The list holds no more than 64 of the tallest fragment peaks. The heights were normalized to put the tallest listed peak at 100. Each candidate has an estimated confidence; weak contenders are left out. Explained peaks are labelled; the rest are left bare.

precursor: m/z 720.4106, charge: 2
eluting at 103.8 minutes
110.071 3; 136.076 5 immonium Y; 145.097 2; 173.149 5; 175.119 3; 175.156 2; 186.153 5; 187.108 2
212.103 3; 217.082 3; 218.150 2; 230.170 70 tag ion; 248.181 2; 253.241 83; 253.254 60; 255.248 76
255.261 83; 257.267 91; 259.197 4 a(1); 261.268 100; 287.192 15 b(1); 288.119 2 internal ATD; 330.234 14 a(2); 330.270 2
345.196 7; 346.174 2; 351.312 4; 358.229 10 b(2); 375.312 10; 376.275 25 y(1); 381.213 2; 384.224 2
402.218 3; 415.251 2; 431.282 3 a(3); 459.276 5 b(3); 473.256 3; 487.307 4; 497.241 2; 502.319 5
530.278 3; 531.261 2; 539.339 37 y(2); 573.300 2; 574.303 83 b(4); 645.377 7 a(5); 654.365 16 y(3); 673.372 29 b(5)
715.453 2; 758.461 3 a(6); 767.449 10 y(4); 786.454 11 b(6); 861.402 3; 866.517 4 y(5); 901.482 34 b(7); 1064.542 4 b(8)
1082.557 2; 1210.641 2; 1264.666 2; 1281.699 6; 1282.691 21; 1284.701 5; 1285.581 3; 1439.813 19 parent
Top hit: (+229.16)-GATDVIDYK(+229.16) (prob. 99%)
Calculated mass: 1438.8073 Da
Intensity explained: 40%
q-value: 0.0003
Source protein: NADPH2:quinone reductase (MGAL_10B038593, A0A8B6F1K9)
Taxon: Mytilus galloprovincialis
Neutral mass: 1438.807 Da
Order taken from the database: none

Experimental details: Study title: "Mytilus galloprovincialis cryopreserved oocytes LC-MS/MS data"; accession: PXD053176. Biological source: Mytilus galloprovincialis. Sample conditions: material: oocytes; multiplexed conditions: seawater control, DMSO 1.5 M, ethylene glycol 1.5 M, each cryoprotectant with flash freezing or monitored slow freezing; fraction: 3. Digestion was done with trypsin. Note that the instrument was LTQ Orbitrap Elite.